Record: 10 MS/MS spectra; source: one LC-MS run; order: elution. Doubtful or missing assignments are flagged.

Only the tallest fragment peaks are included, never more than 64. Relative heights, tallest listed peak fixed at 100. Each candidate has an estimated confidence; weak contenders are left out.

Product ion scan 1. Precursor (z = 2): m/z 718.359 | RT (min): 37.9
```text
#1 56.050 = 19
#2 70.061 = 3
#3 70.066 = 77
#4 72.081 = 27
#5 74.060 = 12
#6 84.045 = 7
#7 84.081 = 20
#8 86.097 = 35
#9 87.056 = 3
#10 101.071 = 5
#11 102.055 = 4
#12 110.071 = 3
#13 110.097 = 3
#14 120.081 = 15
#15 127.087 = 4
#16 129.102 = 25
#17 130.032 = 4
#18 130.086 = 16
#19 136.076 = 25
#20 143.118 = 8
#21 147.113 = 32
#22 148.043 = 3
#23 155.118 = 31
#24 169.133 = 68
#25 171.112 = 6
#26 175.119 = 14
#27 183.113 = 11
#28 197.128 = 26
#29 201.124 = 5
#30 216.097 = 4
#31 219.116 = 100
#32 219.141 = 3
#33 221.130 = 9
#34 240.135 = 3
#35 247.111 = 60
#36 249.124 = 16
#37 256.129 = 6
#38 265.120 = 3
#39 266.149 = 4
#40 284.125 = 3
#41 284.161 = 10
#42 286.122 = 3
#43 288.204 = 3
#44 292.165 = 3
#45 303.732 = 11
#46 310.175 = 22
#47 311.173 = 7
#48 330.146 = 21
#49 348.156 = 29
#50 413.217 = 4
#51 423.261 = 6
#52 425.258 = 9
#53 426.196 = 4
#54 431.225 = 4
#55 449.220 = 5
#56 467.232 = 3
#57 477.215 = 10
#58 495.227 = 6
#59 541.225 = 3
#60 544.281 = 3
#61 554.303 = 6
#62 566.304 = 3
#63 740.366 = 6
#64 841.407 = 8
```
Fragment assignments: y1 +R at 175.119, y2 +I at 288.204, y3 +H at 425.258, y4 +E at 554.303, y6 +GE at 740.366, y7 +T at 841.407, y9++ +FV at 544.281, b2 +M[+15.9949]V at 247.111, b3 +T at 348.156, b4 +F at 495.227, b2-CH4SO at 183.113, b3-CH4SO at 284.161, b3-H2O at 330.146, b4-CH4SO at 431.225, b4-H2O at 477.215, a2 at 219.116, a4 at 467.232, imm(V) at 72.081, imm(T) at 74.060, imm(E-H2O) at 84.045, imm(L/I) at 86.097, imm(E) at 102.055, imm(H) at 110.071, imm(F) at 120.081
Putative peptide: M[+15.9949]VTFVTGEEHIR with an M+1 precursor (99%)
Explained intensity: 44%
From protein: Asparagine--tRNA ligase (asnS, A0A3F3H614)
Observed mass: 1434.703 Da (M+1 peak)
Order not fixed by the main ion series: M1-V2, G7-E8

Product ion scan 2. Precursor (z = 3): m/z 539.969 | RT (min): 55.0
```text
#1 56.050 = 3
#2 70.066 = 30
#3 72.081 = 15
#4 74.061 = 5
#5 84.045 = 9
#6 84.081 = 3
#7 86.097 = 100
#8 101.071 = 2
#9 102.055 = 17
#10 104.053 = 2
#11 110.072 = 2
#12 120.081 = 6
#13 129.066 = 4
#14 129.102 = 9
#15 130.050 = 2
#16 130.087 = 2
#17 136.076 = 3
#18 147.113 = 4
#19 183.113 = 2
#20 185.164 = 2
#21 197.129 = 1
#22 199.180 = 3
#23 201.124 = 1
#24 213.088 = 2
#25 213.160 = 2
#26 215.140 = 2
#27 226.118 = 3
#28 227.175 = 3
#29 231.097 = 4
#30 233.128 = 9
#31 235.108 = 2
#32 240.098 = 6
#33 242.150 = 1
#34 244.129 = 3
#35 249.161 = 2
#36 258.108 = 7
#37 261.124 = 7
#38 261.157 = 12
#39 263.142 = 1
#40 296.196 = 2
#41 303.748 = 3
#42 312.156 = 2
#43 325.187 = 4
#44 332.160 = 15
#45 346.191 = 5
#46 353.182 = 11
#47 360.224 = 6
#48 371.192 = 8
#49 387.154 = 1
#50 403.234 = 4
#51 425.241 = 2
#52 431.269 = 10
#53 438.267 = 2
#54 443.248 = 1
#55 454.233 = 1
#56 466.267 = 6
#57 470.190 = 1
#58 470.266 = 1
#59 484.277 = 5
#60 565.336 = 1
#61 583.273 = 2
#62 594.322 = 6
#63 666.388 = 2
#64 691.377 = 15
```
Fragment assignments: y1 +K at 147.113, y1++ at 74.061, y2 +N at 261.157, y3 +V at 360.224, y5 +YA at 594.322, y6 +P at 691.377, y6++ at 346.191, b2 +EQ at 258.108, b3 +I at 371.192, b4 +I at 484.277, y1-H2O at 129.102, y1-NH3 at 130.087, y2-NH3 at 244.129, b2-H2O at 240.098, b3-H2O at 353.182, b4-H2O at 466.267, b5-H2O at 565.336, b6-H2O at 666.388, a1 at 102.055, internal VT-H2O at 183.113, internal IV-CO at 185.164, internal II-CO at 199.180, internal VT at 201.124, internal TE-H2O at 213.088, internal IV at 213.160, internal II at 227.175, internal TE at 231.097, internal PY-CO at 233.128, internal YA at 235.108, internal QI at 242.150, internal PY at 261.124, internal PYA at 332.160, internal IVTE at 443.248, imm(P) at 70.066, imm(V) at 72.081, imm(E-H2O) at 84.045, imm(K-NH3) at 84.081, imm(L/I) at 86.097, imm(Q) at 101.071, imm(Y) at 136.076
Putative peptide: EQIIVTELPYAVNK with an M+1 precursor (99%)
Explained intensity: 84%
From protein: DNA gyrase subunit A (gyrA, A0A3F3H0R1)
Observed mass: 1616.885 Da (M+1 peak)
Order not fixed by the main ion series: E1-Q2, V5-L8, Y10-A11

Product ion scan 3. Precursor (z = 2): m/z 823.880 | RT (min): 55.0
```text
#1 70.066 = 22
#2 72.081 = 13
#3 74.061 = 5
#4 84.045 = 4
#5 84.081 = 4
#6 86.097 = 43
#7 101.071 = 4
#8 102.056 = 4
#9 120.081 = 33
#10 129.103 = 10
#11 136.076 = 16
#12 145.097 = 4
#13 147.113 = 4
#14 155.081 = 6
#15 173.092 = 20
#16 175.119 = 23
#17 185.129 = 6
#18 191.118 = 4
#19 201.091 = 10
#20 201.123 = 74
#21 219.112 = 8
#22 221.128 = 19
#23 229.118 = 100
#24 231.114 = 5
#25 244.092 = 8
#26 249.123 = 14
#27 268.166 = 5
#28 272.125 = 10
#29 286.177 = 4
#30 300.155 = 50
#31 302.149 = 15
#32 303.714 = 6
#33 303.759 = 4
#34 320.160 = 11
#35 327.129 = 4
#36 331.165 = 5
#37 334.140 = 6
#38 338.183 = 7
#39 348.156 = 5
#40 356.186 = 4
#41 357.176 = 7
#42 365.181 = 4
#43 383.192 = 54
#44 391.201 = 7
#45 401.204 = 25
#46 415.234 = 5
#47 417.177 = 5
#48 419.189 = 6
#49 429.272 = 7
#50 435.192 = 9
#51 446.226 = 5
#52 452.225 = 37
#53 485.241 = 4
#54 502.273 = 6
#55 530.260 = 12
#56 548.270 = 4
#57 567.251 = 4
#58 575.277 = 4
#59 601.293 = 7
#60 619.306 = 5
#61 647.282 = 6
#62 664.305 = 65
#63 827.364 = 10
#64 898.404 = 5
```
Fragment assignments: y1 +R at 175.119, y2 +Y at 338.183, y3 +N at 452.225, y4 +D at 567.251, y5 +P at 664.305, y6 +Y at 827.364, y7 +A at 898.404, b2 +DL at 229.118, b3 +A at 300.155, b4 +T at 401.204, b5 +F at 548.270, b6 +A at 619.306, y5-NH3 at 647.282, b4-H2O at 383.192, b5-H2O at 530.260, b6-H2O at 601.293, a2 at 201.123, internal AT-CO at 145.097, internal AT-H2O at 155.081, internal AT at 173.092, internal LA at 185.129, internal FA-CO at 191.118, internal FA at 219.112, internal TF-CO at 221.128, internal TF-H2O at 231.114, internal TF at 249.123, internal LAT-H2O at 268.166, internal AEA at 272.125, internal LAT at 286.177, internal ATF-H2O at 302.149, internal ATF at 320.160, internal PDN at 327.129, internal FAE at 348.156, internal ATFA at 391.201, internal FAEA at 419.189, imm(P) at 70.066, imm(T) at 74.061, imm(E-H2O) at 84.045, imm(L/I) at 86.097, imm(E) at 102.056, imm(F) at 120.081, imm(Y) at 136.076
Putative peptide: DLATFAEAYPDNYR with an M+1 precursor (99%)
Explained intensity: 85%
From protein: carbonic anhydrase (FTRO_0070350, A0A3F3H274)
Observed mass: 1645.745 Da (M+1 peak)
Order not fixed by the main ion series: D1-L2

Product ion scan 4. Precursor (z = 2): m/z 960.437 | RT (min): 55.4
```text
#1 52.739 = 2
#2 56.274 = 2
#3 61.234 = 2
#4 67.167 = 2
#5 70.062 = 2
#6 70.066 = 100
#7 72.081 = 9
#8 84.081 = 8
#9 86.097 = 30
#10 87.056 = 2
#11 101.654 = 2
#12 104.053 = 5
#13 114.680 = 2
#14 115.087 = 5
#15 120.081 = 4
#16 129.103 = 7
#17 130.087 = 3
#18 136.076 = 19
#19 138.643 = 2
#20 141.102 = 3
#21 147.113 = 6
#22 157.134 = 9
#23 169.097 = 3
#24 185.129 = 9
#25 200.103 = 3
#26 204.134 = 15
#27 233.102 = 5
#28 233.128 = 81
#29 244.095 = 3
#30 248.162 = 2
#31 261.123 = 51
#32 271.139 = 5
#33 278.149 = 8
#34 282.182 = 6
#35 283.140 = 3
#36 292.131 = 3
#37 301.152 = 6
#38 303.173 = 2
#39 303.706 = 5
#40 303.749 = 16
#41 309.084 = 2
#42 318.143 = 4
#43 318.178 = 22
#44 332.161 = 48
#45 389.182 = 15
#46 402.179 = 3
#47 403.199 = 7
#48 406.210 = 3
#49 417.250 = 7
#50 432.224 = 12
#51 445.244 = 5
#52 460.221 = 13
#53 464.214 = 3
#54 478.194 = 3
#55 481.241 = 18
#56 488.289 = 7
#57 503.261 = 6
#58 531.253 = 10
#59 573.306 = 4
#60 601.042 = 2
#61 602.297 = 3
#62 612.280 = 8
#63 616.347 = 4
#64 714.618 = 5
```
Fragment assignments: y1 +K at 147.113, y2 +G at 204.134, y3 +N at 318.178, y4 +Y at 481.241, y5 +M at 612.280, b2 +LA at 185.129, b3 +P at 282.182, b4 +Y at 445.244, b6 +AG at 573.306, y1-H2O at 129.103, y1-NH3 at 130.087, y3-NH3 at 301.152, y4-NH3 at 464.214, a2 at 157.134, a4 at 417.250, internal AP-CO at 141.102, internal AP at 169.097, internal AGA at 200.103, internal PY-CO at 233.128, internal PY at 261.123, internal AGAA at 271.139, internal YAG at 292.131, internal APY at 332.161, internal PYAG at 389.182, internal APYA at 403.199, internal PYAGA at 460.221, internal PYAGAA at 531.253, imm(P) at 70.066, imm(K-NH3) at 84.081, imm(L/I) at 86.097, imm(N) at 87.056, imm(M) at 104.053, imm(F) at 120.081, imm(Y) at 136.076
Putative peptide: LAPYAGAAMGEEFMYNGK (99%)
Explained intensity: 81%
From protein: ATP synthase subunit alpha (atpA, A0A3F3HG85)
Observed mass: 1918.859 Da
Order not fixed by the main ion series: L1-A2, A5-G6, A7-F13

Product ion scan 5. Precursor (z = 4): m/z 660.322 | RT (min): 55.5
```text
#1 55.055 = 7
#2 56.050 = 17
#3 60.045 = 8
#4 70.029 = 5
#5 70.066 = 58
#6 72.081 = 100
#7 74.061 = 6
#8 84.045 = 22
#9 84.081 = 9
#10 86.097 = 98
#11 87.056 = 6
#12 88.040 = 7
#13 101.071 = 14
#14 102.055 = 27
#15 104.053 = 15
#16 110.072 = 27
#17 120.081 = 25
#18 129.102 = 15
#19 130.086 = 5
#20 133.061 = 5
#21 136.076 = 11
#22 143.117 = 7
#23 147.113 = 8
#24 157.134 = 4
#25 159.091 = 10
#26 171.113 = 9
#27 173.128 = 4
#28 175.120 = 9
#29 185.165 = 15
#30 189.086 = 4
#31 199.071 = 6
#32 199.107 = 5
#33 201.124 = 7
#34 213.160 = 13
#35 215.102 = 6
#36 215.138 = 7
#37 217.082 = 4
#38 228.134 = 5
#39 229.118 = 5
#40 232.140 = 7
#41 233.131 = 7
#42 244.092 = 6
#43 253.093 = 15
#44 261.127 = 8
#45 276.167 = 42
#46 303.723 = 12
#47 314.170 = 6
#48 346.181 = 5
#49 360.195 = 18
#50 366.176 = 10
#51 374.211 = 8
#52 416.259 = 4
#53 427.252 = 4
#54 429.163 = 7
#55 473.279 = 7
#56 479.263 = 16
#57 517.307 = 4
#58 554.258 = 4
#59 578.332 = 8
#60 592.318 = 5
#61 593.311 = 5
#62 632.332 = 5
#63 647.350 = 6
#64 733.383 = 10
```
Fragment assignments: y1 +R at 175.120, y2 +T at 276.167, y4 +YD at 554.258, b2 +HD at 253.093, b3 +L at 366.176, b4 +L at 479.263, b5 +V at 578.332, b6-H2O at 647.350, internal PT-CO at 171.113, internal LV-CO at 185.165, internal SE-CO at 189.086, internal SE-H2O at 199.071, internal PT at 199.107, internal DL-CO at 201.124, internal LV at 213.160, internal SE at 217.082, internal DL at 229.118, internal PTDD at 429.163, imm(S) at 60.045, imm(P) at 70.066, imm(V) at 72.081, imm(T) at 74.061, imm(E-H2O) at 84.045, imm(L/I) at 86.097, imm(D) at 88.040, imm(E) at 102.055, imm(H) at 110.072, imm(F) at 120.081, imm(Y) at 136.076
Putative peptide: HDLLVSEPTDDLVFDHLHYDTR with an M+1 precursor (70%) / other (30%)
Observed mass: 2637.259 Da (M+1 peak)

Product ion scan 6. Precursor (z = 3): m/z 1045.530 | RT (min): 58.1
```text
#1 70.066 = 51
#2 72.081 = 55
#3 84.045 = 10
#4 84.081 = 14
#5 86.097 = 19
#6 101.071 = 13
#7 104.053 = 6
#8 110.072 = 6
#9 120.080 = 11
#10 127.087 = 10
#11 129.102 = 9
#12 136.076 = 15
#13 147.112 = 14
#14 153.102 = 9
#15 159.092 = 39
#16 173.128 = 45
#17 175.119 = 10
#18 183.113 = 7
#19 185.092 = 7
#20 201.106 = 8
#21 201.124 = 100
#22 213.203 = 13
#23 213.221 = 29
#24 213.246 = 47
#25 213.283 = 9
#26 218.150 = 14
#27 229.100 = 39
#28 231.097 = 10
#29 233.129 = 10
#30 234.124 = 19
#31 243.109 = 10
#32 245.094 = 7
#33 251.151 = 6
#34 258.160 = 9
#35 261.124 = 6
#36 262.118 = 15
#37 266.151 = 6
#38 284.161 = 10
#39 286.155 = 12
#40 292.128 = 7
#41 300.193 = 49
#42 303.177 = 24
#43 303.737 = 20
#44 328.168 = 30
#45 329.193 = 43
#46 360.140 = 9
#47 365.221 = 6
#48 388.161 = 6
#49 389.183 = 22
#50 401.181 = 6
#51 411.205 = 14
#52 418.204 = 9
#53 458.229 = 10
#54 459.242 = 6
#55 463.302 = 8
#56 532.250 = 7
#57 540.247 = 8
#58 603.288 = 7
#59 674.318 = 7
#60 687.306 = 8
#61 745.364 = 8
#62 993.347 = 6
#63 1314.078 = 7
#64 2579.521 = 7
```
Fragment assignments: y1 +R at 175.119, y3 +GA at 303.177, y4 +N[+0.9840] at 418.204, y5 +N at 532.250, y6 +A at 603.288, y7 +A at 674.318, y8 +A at 745.364, b2 +HL at 251.151, b4 +VL at 463.302, b8++ at 459.242, y3-NH3 at 286.155, y4-NH3 at 401.181, internal PSV-H2O at 266.151, internal PSV at 284.161, internal SVI at 300.193, internal VPM at 328.168, internal TEE at 360.140, internal QPY at 389.183, internal PMVTEE at 687.306, imm(P) at 70.066, imm(V) at 72.081, imm(E-H2O) at 84.045, imm(L/I) at 86.097, imm(Q) at 101.071, imm(M) at 104.053, imm(H) at 110.072, imm(Y) at 136.076
Putative peptide: HLVLDNQPYQVPMVTEEPSVIAAANN[+0.9840]GAR (80%) / other (20%)
Observed mass: 3133.568 Da

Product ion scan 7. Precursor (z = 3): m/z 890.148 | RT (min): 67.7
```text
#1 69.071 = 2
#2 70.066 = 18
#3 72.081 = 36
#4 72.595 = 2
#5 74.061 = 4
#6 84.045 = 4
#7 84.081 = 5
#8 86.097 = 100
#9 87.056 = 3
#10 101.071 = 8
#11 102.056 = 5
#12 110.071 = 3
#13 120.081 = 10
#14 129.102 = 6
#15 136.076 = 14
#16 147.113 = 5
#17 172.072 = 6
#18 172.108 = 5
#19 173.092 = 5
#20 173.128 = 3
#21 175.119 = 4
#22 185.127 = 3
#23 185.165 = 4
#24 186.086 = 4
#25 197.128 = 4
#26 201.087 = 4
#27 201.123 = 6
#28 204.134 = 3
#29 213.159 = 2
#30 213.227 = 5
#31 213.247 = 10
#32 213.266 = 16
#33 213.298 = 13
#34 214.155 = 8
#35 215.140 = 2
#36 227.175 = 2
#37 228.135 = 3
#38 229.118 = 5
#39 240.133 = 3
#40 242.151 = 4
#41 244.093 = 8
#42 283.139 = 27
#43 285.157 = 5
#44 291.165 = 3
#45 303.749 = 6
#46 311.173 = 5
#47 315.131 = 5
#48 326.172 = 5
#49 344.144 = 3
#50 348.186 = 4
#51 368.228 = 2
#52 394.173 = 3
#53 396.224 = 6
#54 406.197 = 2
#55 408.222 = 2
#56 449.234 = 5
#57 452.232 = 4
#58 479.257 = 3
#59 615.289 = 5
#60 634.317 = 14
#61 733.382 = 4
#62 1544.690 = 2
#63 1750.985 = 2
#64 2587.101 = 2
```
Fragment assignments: y1 +K at 147.113, y1++ at 74.061, y2 +G at 204.134, y3 +S at 291.165, y4 +G at 348.186, y5 +T at 449.234, y7 +GQ at 634.317, y8 +V at 733.382, b2 +QI at 242.151, y1-H2O at 129.102, a1 at 101.071, a2 at 214.155, internal TA at 173.092, internal TV-CO at 173.128, internal AI at 185.127, internal IV-CO at 185.165, internal GQ at 186.086, internal LT-H2O at 197.128, internal TV at 201.123, internal IV at 213.159, internal LT at 215.140, internal IL at 227.175, internal IN at 228.135, internal LD at 229.118, internal PGQ at 283.139, internal VGQ at 285.157, internal VEP at 326.172, internal LDD at 344.144, internal PGQI at 396.224, imm(P) at 70.066, imm(V) at 72.081, imm(E-H2O) at 84.045, imm(K-NH3) at 84.081, imm(L/I) at 86.097, imm(N) at 87.056, imm(E) at 102.056
Putative peptide: QILDDINLTVEPGQITAIVGQTGSGK with an M+1 precursor (75%) / other (25%)
Observed mass: 2667.422 Da (M+1 peak)

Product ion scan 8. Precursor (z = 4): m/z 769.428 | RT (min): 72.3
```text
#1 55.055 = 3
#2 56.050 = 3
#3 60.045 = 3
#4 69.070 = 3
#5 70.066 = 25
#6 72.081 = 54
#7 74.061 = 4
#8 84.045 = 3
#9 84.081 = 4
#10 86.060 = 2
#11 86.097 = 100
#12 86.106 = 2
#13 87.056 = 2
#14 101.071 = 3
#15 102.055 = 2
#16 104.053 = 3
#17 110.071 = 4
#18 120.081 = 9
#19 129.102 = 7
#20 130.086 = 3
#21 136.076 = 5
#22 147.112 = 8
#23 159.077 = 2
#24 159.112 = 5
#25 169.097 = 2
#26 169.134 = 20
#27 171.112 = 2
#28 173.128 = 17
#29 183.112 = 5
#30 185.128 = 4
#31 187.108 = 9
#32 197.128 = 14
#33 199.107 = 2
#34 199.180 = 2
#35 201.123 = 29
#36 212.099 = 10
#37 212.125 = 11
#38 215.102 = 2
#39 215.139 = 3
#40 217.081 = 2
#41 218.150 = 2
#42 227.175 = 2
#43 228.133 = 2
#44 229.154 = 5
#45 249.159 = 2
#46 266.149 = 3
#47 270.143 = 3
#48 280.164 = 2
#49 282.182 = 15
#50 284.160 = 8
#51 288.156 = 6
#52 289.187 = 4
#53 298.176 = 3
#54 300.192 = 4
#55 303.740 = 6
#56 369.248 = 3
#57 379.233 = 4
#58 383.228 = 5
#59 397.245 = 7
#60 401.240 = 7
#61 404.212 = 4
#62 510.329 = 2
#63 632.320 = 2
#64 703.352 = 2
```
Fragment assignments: y1 +K at 147.112, y1++ at 74.061, y2 +A at 218.150, y3 +A at 289.187, y4 +D at 404.212, y6 +LD at 632.320, y7 +A at 703.352, b2 +IS at 201.123, b3 +V at 300.192, b4 +T at 401.240, y1-H2O at 129.102, y1-NH3 at 130.086, b2-H2O at 183.112, b3-H2O at 282.182, b4-H2O at 383.228, a2 at 173.128, internal SV-CO at 159.112, internal SV-H2O at 169.097, internal PV-CO at 169.134, internal TP-CO at 171.112, internal IA at 185.128, internal SV at 187.108, internal PV at 197.128, internal TP at 199.107, internal LI-CO at 199.180, internal LI at 227.175, internal PVS-H2O at 266.149, internal SVT-H2O at 270.143, internal VTP-H2O at 280.164, internal PVS at 284.160, internal SVT at 288.156, internal VTP at 298.176, internal VTPV at 397.245, internal PVSLI at 510.329, imm(S) at 60.045, imm(P) at 70.066, imm(V) at 72.081, imm(E-H2O) at 84.045, imm(K-NH3) at 84.081, imm(L/I) at 86.097, imm(N) at 87.056, imm(E) at 102.055, imm(H) at 110.071
Putative peptide: ISVTPVSLIAGNADEKEILVLAHALDDAAK with an M+1 precursor (90%)
Explained intensity: 83%
From protein: UPF0210 protein FTRO_0020770 (FTRO_0020770, A0A3F3H8U5)
Observed mass: 3073.683 Da (M+1 peak)
Order not fixed by the main ion series: I1-S2, P5-H23, L25-D26

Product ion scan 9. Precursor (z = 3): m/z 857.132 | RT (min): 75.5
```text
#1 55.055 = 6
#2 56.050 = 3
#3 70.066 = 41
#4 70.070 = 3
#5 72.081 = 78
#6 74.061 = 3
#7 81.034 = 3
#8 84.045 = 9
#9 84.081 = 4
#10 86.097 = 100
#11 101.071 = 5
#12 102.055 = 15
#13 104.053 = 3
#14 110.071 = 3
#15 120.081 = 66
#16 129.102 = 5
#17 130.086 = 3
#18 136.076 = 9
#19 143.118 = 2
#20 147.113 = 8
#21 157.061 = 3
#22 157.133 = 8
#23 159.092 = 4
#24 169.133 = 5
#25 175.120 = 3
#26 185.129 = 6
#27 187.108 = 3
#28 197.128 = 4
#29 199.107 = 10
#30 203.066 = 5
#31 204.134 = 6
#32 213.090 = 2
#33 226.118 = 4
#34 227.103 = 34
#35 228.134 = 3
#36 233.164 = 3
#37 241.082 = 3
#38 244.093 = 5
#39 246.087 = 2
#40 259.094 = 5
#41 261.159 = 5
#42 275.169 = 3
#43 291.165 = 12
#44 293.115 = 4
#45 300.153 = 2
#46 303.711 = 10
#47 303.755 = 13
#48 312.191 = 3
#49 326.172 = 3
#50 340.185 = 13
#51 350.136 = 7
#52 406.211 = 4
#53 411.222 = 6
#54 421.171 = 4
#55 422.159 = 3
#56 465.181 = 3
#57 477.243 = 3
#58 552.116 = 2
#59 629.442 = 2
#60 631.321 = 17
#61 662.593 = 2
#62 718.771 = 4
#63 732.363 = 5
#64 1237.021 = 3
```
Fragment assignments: -
Putative peptide: not identified
Observed mass: 2568.374 Da

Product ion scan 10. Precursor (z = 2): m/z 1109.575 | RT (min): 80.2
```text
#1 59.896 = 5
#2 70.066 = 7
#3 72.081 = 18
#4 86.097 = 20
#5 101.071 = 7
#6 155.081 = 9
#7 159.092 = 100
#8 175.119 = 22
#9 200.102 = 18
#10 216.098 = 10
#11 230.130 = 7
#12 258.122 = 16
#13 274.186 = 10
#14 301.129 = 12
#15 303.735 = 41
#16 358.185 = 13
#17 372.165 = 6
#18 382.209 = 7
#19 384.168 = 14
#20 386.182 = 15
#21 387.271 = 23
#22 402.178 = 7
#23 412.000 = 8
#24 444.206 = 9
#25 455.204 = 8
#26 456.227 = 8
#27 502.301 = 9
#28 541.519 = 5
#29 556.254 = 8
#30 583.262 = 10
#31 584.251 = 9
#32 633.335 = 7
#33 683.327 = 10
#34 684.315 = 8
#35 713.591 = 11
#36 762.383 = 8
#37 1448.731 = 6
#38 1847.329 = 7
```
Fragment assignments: y1 +R at 175.119, y2 +V at 274.186, y3 +L at 387.271, y4 +D at 502.301, y5 +M at 633.335, y6 +E at 762.383, b3 +GAA at 200.102, b4 +W at 386.182, b6-H2O at 583.262, b6-NH3 at 584.251, a2 at 101.071, a4 at 358.185, internal NT at 216.098, internal AW-CO at 230.130, internal AW at 258.122, internal WN at 301.129, internal AWN at 372.165, internal WNT-H2O at 384.168, internal WNT at 402.178, internal NTVE at 444.206, imm(V) at 72.081, imm(L/I) at 86.097, imm(W) at 159.092
Putative peptide: GAAWNTVEIAQTLVEMDLVR with an M+2 precursor (90%)
Explained intensity: 71%
From protein: Aspartate-semialdehyde dehydrogenase (asd, A0A3F3GXW5)
Observed mass: 2217.135 Da (M+2 peak)
Order not fixed by the main ion series: G1-A3, N5-V14

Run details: Derived from Fructobacillus tropaeoli. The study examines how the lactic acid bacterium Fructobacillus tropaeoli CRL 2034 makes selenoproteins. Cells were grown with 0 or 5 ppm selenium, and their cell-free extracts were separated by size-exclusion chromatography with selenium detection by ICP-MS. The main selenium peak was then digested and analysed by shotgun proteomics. Sample details: strain: CRL 2034; material: cell-free extract; medium: MRSf; time: 24 h growth; extract: size-exclusion chromatography selenium peak fraction, trypsin digest. Protein cleavage by trypsin. Fragment spectra were generated by HCD and measured on Q Exactive HF.